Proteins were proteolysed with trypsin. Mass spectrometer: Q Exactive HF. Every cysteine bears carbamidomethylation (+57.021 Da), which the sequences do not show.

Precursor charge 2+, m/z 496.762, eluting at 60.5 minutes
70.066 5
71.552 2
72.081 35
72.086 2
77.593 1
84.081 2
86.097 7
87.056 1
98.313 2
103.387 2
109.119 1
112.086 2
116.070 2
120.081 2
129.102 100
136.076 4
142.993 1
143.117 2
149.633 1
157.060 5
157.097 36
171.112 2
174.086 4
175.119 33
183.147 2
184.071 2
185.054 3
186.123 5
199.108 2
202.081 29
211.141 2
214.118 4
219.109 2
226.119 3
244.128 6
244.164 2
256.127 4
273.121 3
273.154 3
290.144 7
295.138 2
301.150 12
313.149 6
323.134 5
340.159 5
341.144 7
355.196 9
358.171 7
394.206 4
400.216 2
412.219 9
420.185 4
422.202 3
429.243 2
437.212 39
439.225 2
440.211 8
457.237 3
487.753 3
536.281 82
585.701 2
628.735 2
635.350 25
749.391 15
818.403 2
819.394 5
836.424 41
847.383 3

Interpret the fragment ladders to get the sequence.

The precursor is at m/z 496.762, its charge is 2+, and its neutral mass is 991.509 Da.

The y series goes from the C-terminus, and its starting value is water plus a proton (19.018):
y1 175.119: +156.101 = R
y2 290.144: +115.025 = D
y3 437.212: +147.068 = F
y4 536.281: +99.069 = V
y5 635.350: +99.069 = V
y6 749.391: +114.041 = N
y7 836.424: +87.033 = S
MH+ exceeds the last y ion by 156.09, corresponding to possibly R, or G + V (order not shown)

b ladder from the N-terminus, baseline proton = 1.007:
b? 157.097: +156.090 = possibly R, or G + V (order not shown)
b? 244.128: +87.031 = S
b? 358.171: +114.043 = N
b? 457.237: +99.066 = V
b? 818.403: +361.166 = an unread stretch
Remaining mass between the last b ion and MH+ - H2O: 156.10 = R

Combined: <gap 156.090>SNVVFDR. These steps give only the mass of each gap.

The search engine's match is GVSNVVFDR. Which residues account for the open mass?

The gap of 156.090 is GV, calculated 156.090.
Calculated mass 991.509 Da; observed 991.509 Da.

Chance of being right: 0.99
Explained peaks: 72.081: imm. V; 87.056: imm. N; 112.086: imm. R-17; 120.081: imm. F; 129.102: a2; 157.097: b2; 174.086: int. SN-28; 175.119: y1; 184.071: int. SN-18; 186.123: int. NV-28; 202.081: int. SN; 214.118: int. NV; 226.119: b3-18; 244.128: b3; 273.121: y2-17; 290.144: y2; 301.150: int. VSN; 340.159: b4-18; 341.144: b4-17; 358.171: b4; 400.216: int. VSNV; 420.185: y3-17; 429.243: a5; 437.212: y3; 439.225: b5-18; 440.211: b5-17; 457.237: b5; 487.753: precursor-18^2; 536.281: y4; 635.350: y5; 749.391: y6; 818.403: b8; 819.394: y7-17; 836.424: y7